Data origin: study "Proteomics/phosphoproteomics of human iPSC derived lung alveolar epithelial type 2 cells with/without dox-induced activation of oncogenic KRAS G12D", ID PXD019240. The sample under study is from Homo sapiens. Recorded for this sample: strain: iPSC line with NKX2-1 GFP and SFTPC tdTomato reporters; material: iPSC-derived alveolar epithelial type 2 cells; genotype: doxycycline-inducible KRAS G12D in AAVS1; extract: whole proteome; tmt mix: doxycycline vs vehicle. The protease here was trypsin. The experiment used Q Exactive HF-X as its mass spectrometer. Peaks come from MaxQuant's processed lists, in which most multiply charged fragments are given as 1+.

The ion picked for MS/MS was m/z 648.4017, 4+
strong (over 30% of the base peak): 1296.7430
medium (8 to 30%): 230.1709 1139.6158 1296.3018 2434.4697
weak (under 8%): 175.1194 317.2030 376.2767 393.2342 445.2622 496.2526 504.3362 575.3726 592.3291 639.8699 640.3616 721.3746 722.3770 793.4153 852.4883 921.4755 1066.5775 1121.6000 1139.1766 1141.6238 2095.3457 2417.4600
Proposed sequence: [+229.1629]-IK[+229.1629]AK[+229.1629]PVNSK[+229.1629]PDSAYR
Assignment confidence: low, 60%
Next best: none
Neutral mass: 2589.578 Da
Fragment ions: 175.1194: y1; 496.2526: y4; 2095.3457: b11; 230.1709: intact tag